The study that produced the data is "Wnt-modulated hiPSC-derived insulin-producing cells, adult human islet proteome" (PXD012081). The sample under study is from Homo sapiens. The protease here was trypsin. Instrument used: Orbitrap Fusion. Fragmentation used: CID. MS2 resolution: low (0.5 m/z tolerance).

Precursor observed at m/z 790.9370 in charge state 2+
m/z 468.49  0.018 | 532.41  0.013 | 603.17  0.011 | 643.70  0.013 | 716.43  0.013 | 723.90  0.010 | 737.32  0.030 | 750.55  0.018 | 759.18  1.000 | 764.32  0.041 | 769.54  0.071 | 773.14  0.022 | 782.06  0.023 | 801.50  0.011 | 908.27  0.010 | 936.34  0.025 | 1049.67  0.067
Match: (tmt)-AQSSLGYIPLM(ox)R
Match probability: 0.90
Intensity explained: 10% | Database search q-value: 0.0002 | From protein: Serine/threonine-protein kinase D2 (PRKD2, Q9BZL6) | Species: Homo sapiens | Precursor neutral mass: 1579.859 Da
Peak annotations: 773.14 = b(6) | 782.06 = precursor-H2O^2+ | 936.34 = b(7) | 1049.67 = b(8)